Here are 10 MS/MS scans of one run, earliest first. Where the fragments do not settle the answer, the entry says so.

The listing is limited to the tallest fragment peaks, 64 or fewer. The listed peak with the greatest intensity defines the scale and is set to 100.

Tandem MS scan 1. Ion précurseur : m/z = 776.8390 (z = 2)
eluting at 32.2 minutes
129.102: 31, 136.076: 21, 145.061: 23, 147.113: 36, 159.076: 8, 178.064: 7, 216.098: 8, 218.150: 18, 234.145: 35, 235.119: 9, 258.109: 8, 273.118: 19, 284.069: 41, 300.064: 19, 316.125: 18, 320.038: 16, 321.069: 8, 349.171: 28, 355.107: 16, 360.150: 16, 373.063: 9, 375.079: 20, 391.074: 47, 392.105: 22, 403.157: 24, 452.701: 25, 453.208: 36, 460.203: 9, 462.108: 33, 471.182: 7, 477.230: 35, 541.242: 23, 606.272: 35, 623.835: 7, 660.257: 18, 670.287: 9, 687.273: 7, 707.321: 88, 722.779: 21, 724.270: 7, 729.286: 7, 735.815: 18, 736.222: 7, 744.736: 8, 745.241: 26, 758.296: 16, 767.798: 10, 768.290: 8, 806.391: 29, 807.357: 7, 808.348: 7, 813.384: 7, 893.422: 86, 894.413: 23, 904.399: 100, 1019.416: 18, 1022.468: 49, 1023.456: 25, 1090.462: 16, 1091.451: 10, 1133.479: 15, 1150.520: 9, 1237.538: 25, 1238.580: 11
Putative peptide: (+43.01)-TGNSQESVTEQDSK (0.80)
Labelled peaks: y1-H2O (129.102), b1 (145.061), y1 (147.113), internal SQ (216.098), y2 (234.145), internal QE (258.109), b3 (316.125), y3 (349.171), b4 (403.157), y4-NH3 (460.203), y4 (477.230), y5 (606.272), b6 (660.257), y6 (707.321), b7-H2O (729.286), y7 (806.391), y8 (893.422), y9 (1022.468), y10 (1150.520)

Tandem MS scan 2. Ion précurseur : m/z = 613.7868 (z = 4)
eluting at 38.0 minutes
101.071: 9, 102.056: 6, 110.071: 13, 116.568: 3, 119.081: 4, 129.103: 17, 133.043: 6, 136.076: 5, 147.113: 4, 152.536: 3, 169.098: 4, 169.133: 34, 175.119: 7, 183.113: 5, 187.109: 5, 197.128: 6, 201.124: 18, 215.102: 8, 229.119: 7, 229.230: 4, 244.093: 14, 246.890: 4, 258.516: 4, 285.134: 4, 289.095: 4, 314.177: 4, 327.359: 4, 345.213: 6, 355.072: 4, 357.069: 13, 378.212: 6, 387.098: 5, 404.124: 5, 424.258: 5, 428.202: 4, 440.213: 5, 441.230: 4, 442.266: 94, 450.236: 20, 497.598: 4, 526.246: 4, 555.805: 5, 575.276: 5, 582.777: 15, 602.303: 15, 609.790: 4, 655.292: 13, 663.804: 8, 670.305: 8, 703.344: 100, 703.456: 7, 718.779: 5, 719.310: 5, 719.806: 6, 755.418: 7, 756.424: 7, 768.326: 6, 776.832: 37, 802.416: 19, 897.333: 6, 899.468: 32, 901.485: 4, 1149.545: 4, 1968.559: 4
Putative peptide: VDQQGKPHC(+57.02)VC(+57.02)QDPVTC(+57.02)PPTK isolated at M+1 (0.99)
Labelled peaks: imm(Q) (101.071), imm(H) (110.071), y1-H2O (129.103), imm(C(cam)) (133.043), y1 (147.113), internal PV-CO (169.133), internal VT-H2O (183.113), a2 (187.109), internal PV (197.128), internal VT (201.124), b2 (215.102), internal DQ (244.093), internal C(+57.02)Q (289.095), y3 (345.213), internal C(+57.02)QD (404.124), y4-H2O (424.258), internal QDPV (440.213), y8-H2O^2 (441.230), y4 (442.266), y8^2 (450.236), b10^2 (575.276), y5 (602.303), b11^2 (655.292), y6 (703.344), b13-NH3^2 (768.326), b13^2 (776.832), y7 (802.416), y8 (899.468), b10 (1149.545)

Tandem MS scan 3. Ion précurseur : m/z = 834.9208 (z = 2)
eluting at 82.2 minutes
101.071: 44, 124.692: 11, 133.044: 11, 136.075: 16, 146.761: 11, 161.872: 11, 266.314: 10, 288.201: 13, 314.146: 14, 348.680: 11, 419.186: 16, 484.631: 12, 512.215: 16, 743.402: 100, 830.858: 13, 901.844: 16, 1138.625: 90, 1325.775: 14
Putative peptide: DTQGQPQAVPVSGDLR isolated at M+1 (0.60)
Labelled peaks: imm(Q) (101.071), y2 (288.201), internal QGQ (314.146), b5-H2O (512.215), y7 (743.402), y11 (1138.625)

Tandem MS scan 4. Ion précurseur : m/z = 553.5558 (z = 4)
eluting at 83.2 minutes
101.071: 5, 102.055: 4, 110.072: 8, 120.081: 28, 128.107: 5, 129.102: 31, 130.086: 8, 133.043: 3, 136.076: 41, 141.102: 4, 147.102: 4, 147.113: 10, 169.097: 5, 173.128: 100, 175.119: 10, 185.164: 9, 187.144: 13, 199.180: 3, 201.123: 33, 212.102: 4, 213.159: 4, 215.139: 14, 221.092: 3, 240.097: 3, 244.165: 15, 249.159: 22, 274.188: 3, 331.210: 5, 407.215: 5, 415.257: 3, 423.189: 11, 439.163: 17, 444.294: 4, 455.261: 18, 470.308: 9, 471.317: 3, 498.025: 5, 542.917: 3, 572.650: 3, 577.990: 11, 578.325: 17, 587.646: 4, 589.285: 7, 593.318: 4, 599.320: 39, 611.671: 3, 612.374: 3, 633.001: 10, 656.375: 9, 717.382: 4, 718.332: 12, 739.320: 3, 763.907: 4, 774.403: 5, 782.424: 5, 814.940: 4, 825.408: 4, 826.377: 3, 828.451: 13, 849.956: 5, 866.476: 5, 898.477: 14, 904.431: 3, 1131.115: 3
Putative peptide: TVLTPATSHM(+15.99)GSVTIRIPANK isolated at M+1 (0.80) / TVLTPATSHMGSVTIRIP(+15.99)ANK isolated at M+1 (0.05)
The site of the modification is ambiguous.
Labelled peaks (best match): imm(H) (110.072), y1-H2O (129.102), y1-NH3 (130.086), y1 (147.113), a2 (173.128), b2 (201.123), b4 (415.257), internal VTIR (470.308), y17^3 (599.320), y18^3 (633.001), y14^2 (763.907), y16^2 (849.956), y17-CH4SO^2 (866.476), y17^2 (898.477)

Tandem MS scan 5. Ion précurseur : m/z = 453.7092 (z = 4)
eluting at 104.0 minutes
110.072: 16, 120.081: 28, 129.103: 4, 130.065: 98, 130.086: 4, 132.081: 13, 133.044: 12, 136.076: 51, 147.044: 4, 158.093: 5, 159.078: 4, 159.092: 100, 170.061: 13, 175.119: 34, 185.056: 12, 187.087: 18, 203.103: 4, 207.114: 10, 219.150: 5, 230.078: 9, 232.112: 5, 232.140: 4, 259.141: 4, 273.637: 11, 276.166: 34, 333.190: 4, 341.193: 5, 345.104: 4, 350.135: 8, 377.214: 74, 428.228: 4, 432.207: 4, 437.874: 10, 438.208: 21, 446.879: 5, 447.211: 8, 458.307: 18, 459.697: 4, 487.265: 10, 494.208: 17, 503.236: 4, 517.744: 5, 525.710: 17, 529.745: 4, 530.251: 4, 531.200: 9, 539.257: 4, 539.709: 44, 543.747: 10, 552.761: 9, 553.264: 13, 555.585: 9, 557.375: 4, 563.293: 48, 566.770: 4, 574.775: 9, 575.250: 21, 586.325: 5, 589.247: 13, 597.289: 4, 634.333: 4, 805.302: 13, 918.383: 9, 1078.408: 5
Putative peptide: DNDWHHIC(+57.02)VAWTTR isolated at M+1 (0.99)
Labelled peaks: imm(H) (110.072), imm(C(cam)) (133.044), y1-NH3 (158.093), imm(W) (159.092), y1 (175.119), internal TT (203.103), b2 (230.078), y2-NH3 (259.141), y4-NH3^2 (273.637), y2 (276.166), b3 (345.104), y3 (377.214), y7-H2O^2 (438.208), b7^2 (459.697), b8-NH3^2 (531.200), b8^2 (539.709), y4 (563.293), b9^2 (589.247), y5 (634.333), b6 (805.302), b7 (918.383), b8 (1078.408)

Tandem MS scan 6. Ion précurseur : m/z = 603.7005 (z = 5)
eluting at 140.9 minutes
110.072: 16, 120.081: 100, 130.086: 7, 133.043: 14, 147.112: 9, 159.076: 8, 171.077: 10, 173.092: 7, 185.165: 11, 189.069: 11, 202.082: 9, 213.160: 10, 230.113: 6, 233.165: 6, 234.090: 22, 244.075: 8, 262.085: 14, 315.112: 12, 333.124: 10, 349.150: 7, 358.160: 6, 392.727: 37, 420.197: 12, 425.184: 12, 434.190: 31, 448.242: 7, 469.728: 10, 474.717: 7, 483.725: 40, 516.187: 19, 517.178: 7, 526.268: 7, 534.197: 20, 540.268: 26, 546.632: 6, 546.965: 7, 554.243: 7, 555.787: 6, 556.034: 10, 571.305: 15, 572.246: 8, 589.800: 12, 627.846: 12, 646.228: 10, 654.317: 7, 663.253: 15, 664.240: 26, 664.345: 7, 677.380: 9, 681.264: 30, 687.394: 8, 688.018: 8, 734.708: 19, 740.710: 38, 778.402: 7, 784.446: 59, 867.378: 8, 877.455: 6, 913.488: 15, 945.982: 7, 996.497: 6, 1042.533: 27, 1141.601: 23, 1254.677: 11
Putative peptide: C(+57.02)TASNFLGTATHDFHVIVEEPPRWTK isolated at M+1 (0.99)
Labelled peaks: imm(H) (110.072), imm(F) (120.081), y1-NH3 (130.086), a1 (133.043), y1 (147.112), internal AS (159.076), internal TA (173.092), internal VI-CO (185.165), internal SN (202.082), internal VI (213.160), internal GTA (230.113), a2 (234.090), b2-H2O (244.075), b2 (262.085), b3-H2O (315.112), b3 (333.124), internal SNF (349.150), internal VEE (358.160), y6^2 (392.727), y7-H2O^2 (448.242), b5-H2O (516.187), b5 (534.197), y13^3 (546.632), y13^3 13C (546.965), b15^3 (554.243), y9^2 (571.305), y10^2 (627.846), b6-H2O (663.253), b6-NH3 (664.240), y16^3 (664.345), y11^2 (677.380), b6 (681.264), y5 (687.394), y17^3 (688.018), y19^3 (740.710), y20^3 (778.402), y6 (784.446), y7 (913.488), y8 (1042.533), y9 (1141.601), y10 (1254.677)

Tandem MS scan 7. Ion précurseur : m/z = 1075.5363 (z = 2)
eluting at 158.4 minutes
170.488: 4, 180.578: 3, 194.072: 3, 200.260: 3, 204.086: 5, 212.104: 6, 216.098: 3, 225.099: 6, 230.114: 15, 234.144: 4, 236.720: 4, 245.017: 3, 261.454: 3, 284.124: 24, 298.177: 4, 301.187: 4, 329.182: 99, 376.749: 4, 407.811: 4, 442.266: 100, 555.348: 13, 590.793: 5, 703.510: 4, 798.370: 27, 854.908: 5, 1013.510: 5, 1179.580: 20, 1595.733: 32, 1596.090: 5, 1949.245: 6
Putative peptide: (+43.01)-SVVLIPLGAVDDGEHSQNEK (0.40)
Labelled peaks: b2-H2O (212.104), internal SQ (216.098), internal HS (225.099), b2 (230.114), a3 (301.187), b3 (329.182), b4 (442.266), b5 (555.348), y15^2 (798.370), y16^2 (854.908), y15 (1595.733)

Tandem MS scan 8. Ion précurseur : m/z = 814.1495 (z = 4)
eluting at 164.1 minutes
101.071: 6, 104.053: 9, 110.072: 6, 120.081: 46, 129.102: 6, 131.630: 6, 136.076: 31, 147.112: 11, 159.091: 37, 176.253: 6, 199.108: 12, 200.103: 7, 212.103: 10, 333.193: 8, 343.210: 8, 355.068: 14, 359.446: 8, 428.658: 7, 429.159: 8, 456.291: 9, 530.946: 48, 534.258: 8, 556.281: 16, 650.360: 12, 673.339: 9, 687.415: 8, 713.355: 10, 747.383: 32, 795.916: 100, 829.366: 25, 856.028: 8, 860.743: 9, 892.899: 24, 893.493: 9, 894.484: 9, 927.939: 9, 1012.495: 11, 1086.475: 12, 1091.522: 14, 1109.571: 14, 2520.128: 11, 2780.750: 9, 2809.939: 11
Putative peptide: AQGTLTTPNWPESDYPPGISC(+57.02)SWHIIAPR isolated at M+2 (0.85)
Labelled peaks: imm(Q) (101.071), imm(H) (110.072), imm(Y) (136.076), imm(W) (159.091), internal TP (199.108), b2 (200.103), internal PN (212.103), y3 (343.210), internal PESD (429.159), y4 (456.291), y14^3 (530.946), b7 (673.339), y13^2 (747.383), y14^2 (795.916), y19^2 (1091.522)

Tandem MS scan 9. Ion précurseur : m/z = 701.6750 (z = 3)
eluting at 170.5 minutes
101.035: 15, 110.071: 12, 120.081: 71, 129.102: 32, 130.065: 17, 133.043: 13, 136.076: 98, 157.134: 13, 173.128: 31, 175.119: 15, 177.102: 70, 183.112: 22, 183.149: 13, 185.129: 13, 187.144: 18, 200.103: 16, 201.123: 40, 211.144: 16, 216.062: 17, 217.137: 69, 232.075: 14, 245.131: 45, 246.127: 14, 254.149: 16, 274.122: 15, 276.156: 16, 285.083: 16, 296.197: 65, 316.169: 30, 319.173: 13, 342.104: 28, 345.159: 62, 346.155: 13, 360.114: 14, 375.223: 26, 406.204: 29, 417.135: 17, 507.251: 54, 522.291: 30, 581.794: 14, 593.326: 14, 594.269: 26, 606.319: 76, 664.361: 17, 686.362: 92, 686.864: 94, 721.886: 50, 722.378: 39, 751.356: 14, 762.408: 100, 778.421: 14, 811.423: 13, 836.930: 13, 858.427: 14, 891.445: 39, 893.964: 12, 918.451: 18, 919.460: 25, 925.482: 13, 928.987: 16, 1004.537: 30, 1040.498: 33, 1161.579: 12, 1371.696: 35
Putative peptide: (+43.01)-GDSGGPLVC(+57.02)GGVLEGVVTSGSR (0.90)
Labelled peaks: b1 (101.035), imm(C(cam)) (133.043), y1 (175.119), b2 (216.062), b3-H2O (285.083), y3 (319.173), b4-H2O (342.104), b4 (360.114), y4 (406.204), b5 (417.135), y5 (507.251), y6 (606.319), y8 (762.408), y9 (891.445), y10 (1004.537)

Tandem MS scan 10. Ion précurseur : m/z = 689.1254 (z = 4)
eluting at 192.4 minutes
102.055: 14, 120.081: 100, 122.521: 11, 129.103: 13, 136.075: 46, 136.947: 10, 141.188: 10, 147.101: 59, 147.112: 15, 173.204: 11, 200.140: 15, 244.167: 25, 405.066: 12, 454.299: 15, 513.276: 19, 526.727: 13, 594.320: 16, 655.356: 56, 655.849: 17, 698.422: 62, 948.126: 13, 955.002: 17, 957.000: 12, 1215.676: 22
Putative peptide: LPNLLQLHLEHNNLEEFPFPLPK isolated at M+1 (0.35) / LPN(+0.98)LLQLHLEHNNLEEFPFPLPK (0.10) / LPNLLQLHLEHNN(+0.98)LEEFPFPLPK (0.05) / LPNLLQLHLEHN(+0.98)NLEEFPFPLPK (0.05)
Labelled peaks (best match): imm(E) (102.055), imm(F) (120.081), y1-H2O (129.103), y1 (147.112), y2 (244.167), y4 (454.299), y6 (698.422)

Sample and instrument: Taxon: Macaca mulatta. Pharmacoproteomics of rhesus macaque cerebrospinal fluid after a single oral dose of the BACE inhibitor MBI-4 or vehicle, to find in vivo BACE1 substrates. CSF was sampled before dosing and at 12 and 24 h after dosing, with three animals per dose level. Sample details: material: cerebrospinal fluid. Protease for the digest: trypsin. Instrument: Q Exactive; fragmentation: HCD.